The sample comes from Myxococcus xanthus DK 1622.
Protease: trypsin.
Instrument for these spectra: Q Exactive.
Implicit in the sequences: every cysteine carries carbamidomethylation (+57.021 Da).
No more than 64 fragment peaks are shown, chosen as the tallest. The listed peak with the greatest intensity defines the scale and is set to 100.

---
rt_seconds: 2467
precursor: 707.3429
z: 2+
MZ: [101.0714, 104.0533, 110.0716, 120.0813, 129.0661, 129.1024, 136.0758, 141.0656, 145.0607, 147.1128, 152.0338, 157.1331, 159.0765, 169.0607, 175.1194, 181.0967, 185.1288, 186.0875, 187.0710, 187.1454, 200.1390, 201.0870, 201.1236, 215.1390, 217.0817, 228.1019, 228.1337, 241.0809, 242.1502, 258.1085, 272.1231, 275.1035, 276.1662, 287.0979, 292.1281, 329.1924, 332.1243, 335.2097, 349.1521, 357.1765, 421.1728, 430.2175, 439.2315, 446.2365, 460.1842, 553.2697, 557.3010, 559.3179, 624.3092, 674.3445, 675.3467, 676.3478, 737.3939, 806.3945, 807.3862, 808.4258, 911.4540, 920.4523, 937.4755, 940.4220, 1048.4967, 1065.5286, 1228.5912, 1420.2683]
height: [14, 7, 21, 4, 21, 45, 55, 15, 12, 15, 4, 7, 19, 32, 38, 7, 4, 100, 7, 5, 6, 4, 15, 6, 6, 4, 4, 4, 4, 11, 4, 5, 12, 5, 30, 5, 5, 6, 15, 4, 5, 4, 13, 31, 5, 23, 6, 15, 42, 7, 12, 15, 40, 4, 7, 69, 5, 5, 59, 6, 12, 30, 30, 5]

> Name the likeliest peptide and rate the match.
  GQYQEALANYTR | very strong, 99%

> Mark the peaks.
immonium Q = 101.0714, immonium Y = 136.0758, internal AL-CO = 157.1331, b2-NH3+ = 169.0607, y1+ = 175.1194, internal AL = 185.1288, b2+ = 186.0875, internal EA = 201.0870, internal QE = 258.1085, y2+ = 276.1662, internal QY = 292.1281, b3-NH3+ = 332.1243, b3+ = 349.1521, internal YQE = 421.1728, y3+ = 439.2315, b4-NH3+ = 460.1842, y4+ = 553.2697, y5+ = 624.3092, y6+ = 737.3939, y7+ = 808.4258, y8-NH3+ = 920.4523, y8+ = 937.4755, y9-NH3+ = 1048.4967, y9+ = 1065.5286, y10+ = 1228.5912

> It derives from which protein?
TPR domain protein (MXAN_5924, Q1CZW2), residues 351 to 362.

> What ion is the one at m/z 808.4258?
m/z 808.4258, ion y7+, the last 7 residues (ALANYTR), charge 1+.